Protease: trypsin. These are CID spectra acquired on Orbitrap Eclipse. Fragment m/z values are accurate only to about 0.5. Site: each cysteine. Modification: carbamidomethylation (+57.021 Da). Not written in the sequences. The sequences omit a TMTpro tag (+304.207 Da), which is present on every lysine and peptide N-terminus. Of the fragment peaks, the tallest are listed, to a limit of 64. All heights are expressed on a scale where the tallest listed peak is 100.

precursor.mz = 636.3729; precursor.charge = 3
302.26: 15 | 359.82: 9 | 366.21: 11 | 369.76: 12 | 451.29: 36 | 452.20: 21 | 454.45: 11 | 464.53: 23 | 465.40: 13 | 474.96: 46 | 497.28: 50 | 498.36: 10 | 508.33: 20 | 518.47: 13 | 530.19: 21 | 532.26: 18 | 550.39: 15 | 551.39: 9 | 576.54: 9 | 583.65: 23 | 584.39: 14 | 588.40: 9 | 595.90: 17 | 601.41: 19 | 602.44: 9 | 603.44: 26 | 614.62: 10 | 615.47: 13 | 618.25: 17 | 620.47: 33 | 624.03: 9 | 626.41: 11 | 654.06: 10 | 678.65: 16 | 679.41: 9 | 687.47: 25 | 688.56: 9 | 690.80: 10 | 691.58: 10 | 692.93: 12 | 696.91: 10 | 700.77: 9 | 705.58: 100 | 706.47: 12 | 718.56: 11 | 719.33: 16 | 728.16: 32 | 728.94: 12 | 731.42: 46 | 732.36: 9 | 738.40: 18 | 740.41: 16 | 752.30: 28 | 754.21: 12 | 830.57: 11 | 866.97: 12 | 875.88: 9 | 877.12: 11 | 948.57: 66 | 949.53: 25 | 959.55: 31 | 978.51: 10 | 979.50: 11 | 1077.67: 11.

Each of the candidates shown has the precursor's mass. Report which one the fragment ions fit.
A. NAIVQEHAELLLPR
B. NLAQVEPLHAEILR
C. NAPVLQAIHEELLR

Best fit: B

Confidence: confident, 99%
Fragment matches: 948.57: y8+, 497.28: y13+++, 474.96: y8++, 731.42: b4+, 959.55: b6+, 603.44: b3+, 949.53: y8+ isotope, 601.41: y5+, 738.40: y6+, 532.26: b2+, 866.97: b13++, 369.76: y6++, 754.21: b11++, 1077.67: y9+, 830.57: b5+, 654.06: b9++, 732.36: b4+ isotope, 602.44: y5+ isotope